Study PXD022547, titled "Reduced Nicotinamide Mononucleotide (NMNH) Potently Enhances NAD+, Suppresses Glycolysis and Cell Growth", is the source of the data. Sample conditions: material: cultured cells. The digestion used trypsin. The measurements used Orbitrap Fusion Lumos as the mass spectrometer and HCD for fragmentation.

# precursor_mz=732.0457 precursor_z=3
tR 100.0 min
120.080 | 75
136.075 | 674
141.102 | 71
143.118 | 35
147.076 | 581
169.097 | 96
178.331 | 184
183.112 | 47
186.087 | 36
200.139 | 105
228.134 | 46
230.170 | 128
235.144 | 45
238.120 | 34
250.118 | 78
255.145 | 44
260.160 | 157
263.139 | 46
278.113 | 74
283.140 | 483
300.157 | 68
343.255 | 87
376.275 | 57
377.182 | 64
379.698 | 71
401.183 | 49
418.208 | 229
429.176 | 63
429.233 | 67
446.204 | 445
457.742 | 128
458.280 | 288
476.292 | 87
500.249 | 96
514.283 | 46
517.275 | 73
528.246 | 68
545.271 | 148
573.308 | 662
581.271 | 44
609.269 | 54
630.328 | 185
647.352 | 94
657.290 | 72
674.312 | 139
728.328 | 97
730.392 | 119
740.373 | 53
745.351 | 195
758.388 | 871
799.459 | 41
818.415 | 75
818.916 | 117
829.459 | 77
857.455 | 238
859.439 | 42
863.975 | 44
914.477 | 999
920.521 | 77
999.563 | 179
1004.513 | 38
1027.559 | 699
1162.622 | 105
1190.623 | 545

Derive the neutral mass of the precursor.
Multiplying (m/z − 1.00728) by 3 gives a neutral mass of 2193.115 Da.

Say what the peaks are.
* 147.076 = y1 +Q
* 260.160 = y2 +I
* 343.255 = b1 +(+229.16)-L
* 458.280 = b2 +D
* 573.308 = b3 +N(+0.98)
* 630.328 = b4 +G
* 758.388 = b5 +Q
* 857.455 = b6 +V
* 914.477 = b7 +G
* 1027.559 = b8 +L
* 1190.623 = b9 +Y
* 740.373 = b5-H2O
* 730.392 = a5
* 829.459 = a6
* 999.563 = a8
* 1162.622 = a9
* 141.102 = PA-CO internal
* 169.097 = PA internal
* 186.087 = GQ internal
* 200.139 = QV-CO internal
* 228.134 = QV internal
* 235.144 = YV-CO internal
* 250.118 = NY-CO internal
* 263.139 = YV internal
* 278.113 = NY internal
* 283.140 = PAN internal
* 300.157 = VEA internal
* 377.182 = NYV internal
* 446.204 = YPAN internal
* 545.271 = PANYV internal
* 674.312 = PANYVE internal
* 136.075 = imm Y
* 230.170 = intact tag

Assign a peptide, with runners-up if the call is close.
(+229.16)-LDN(+0.98)GQVGLYPANYVEAIQ
P(correct): 99%

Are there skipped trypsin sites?
No.

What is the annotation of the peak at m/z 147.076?
You are looking at y1 at m/z 147.076, which corresponds to the last residue (Q), charge 1+.

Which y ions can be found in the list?
y1 and y2.